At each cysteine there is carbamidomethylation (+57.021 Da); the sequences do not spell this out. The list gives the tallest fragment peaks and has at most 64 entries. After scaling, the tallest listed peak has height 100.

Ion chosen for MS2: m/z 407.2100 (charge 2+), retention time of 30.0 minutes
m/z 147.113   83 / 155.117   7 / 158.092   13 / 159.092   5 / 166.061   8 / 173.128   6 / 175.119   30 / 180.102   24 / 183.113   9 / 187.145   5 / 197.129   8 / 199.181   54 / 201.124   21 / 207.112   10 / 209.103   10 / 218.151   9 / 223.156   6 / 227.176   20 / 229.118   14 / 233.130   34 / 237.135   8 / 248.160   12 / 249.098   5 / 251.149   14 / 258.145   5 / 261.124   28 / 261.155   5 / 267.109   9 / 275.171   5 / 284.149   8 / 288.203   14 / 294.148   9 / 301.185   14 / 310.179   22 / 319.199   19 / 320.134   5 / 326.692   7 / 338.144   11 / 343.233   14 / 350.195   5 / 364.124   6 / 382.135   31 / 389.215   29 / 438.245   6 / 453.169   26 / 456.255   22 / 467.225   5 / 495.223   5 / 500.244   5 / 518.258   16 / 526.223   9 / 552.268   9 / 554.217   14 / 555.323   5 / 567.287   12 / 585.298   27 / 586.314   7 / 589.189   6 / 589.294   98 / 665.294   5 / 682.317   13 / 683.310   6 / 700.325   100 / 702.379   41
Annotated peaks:
| m/z | ion |
|---|---|
| 700.325 | y6 |
| 147.113 | y1 |
| 382.135 | int(DEH) |
| 585.298 | y5 |
| 456.255 | y4 |
| 201.124 | a2 |
| 319.199 | y3 |
| 229.118 | b2 |
| 301.185 | y3-H2O |
| 682.317 | y6-H2O |
| 248.160 | y2 |
| 567.287 | y5-H2O |
| 338.144 | int(EHA) |
| 284.149 | y5-H2O++ |
| 364.124 | int(DEH-H2O) |
| 438.245 | y4-H2O |
| 467.225 | a4 |
| 320.134 | int(EHA-H2O) |
| 495.223 | b4 |
Interpretation: IDEHATK
Confidence: 0.99
Precursor error: +3.2 ppm
Share of listed intensity explained: 38%
Backbone bonds with an ion: 6 of 6
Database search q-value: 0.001
From protein: Protein disulfide-isomerase A4 (Pdia4, P38659)
Protein's organism: Rattus norvegicus
Neutral mass: 812.405 Da
Cleavage: one end was not made by the enzyme

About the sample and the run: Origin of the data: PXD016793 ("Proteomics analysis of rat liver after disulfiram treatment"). Sample organism: Rattus norvegicus. Conditions of this sample: strain: Sprague-Dawley; material: liver; treatment: disulfiram; dose: 100 mg/kg body weight; medium: standard diet; time: 12 weeks. Digestion enzyme: trypsin. Peptides were fragmented with HCD and the spectra were recorded on Q Exactive.